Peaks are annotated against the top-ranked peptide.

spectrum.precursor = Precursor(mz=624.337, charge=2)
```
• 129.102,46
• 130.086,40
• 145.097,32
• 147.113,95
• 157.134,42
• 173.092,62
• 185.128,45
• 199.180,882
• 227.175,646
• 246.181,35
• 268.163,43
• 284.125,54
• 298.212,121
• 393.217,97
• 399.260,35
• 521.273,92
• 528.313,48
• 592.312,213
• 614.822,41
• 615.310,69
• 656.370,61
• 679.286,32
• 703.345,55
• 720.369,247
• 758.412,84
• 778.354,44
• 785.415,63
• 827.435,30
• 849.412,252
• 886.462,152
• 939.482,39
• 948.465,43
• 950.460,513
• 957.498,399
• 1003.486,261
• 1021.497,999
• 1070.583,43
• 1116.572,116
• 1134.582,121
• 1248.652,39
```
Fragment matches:
* 129.102 = y1-H2O
* 130.086 = y1-NH3
* 145.097 = internal AT-CO
* 147.113 = y1
* 157.134 = internal LA-CO
* 173.092 = internal AT
* 185.128 = internal LA
* 199.180 = a2
* 227.175 = b2
* 246.181 = y2
* 298.212 = b3
* 393.217 = y3
* 399.260 = b4
* 521.273 = y4
* 528.313 = y5-CH4SO
* 592.312 = y5
* 656.370 = y6-CH4SO
* 703.345 = y6-NH3
* 720.369 = y6
* 785.415 = y7-CH4SO
* 849.412 = y7
* 886.462 = y8-CH4SO
* 950.460 = y8
* 957.498 = y9-CH4SO
* 1003.486 = y9-H2O
* 1021.497 = y9
* 1070.583 = y10-CH4SO
* 1116.572 = y10-H2O
* 1134.582 = y10
Ranking:
1. ILATEQAQM[Oxidation]VK, probability 0.99
PTMs: oxidation on M9; Theoretical neutral mass: 1246.6591 Da; Intensity explained: 92%; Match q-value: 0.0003; Stretches of unproven order: none

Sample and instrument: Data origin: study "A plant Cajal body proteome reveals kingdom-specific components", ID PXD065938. Species of origin: Nicotiana benthamiana. Recorded for this sample: material: leaf nuclear fractions and isolated Cajal bodies; extract: fluorescence-activated sorted nuclei and particles, crosslink reversed; method: label-free, Orbitrap Exploris 480, top20 HCD; pooled peak list. The protease here was trypsin. The peak lists were processed by MaxQuant, which moves fragments of known charge to their 1+ m/z.